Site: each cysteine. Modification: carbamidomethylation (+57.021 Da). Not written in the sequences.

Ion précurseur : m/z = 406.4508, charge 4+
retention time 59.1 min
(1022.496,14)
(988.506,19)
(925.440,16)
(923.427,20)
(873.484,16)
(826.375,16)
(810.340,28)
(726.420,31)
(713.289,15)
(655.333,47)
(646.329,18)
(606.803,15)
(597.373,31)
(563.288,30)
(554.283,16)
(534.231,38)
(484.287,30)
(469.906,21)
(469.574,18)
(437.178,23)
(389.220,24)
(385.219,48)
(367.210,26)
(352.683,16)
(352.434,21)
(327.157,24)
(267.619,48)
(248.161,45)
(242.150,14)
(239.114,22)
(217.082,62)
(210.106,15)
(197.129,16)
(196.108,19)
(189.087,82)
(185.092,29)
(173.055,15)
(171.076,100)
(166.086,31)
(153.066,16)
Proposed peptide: TDPPSHDFELVHTK
How sure: 99%
PTMs: none | Monoisotopic mass: 1621.7736 Da | Matched intensity: 63% | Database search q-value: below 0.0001 | Organism: Aquifex aeolicus | Neutral mass: 1621.774 Da
Peaks accounted for:
(1022.496,14) ?
(988.506,19) y8
(925.440,16) ?
(923.427,20) ?
(873.484,16) y7
(826.375,16) ?
(810.340,28) ?
(726.420,31) y6
(713.289,15) int. PSHDFE
(655.333,47) y11^2+
(646.329,18) y11-H2O^2+
(606.803,15) y10^2+
(597.373,31) y5
(563.288,30) y9^2+
(554.283,16) y9-H2O^2+
(534.231,38) int. PPSHD
(484.287,30) y4
(469.906,21) y12^3+ 13C
(469.574,18) y12^3+
(437.178,23) int. PSHD
(389.220,24) ?
(385.219,48) y3
(367.210,26) y3-H2O
(352.683,16) y12^4+ 13C
(352.434,21) y12^4+
(327.157,24) ?
(267.619,48) ?
(248.161,45) y2
(242.150,14) ?
(239.114,22) int. HT
(217.082,62) b2
(210.106,15) ?
(197.129,16) ?
(196.108,19) ?
(189.087,82) a2
(185.092,29) int. PS
(173.055,15) ?
(171.076,100) ?
(166.086,31) ?
(153.066,16) ?

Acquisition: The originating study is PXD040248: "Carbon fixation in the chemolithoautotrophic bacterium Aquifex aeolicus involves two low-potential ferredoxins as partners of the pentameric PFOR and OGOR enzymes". The sample material stems from Aquifex aeolicus. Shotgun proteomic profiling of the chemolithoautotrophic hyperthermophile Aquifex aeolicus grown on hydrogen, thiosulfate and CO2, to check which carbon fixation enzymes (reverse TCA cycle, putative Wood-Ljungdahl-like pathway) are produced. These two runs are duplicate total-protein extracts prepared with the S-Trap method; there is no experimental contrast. Recorded for this sample: strain: VF5; material: cells; medium: SME mineral medium with thiosulfate under H2/CO2; time: late exponential phase; extract: total protein extract (5% SDS), S-Trap digestion. The protease used was trypsin. Acquisition: HCD on Q Exactive.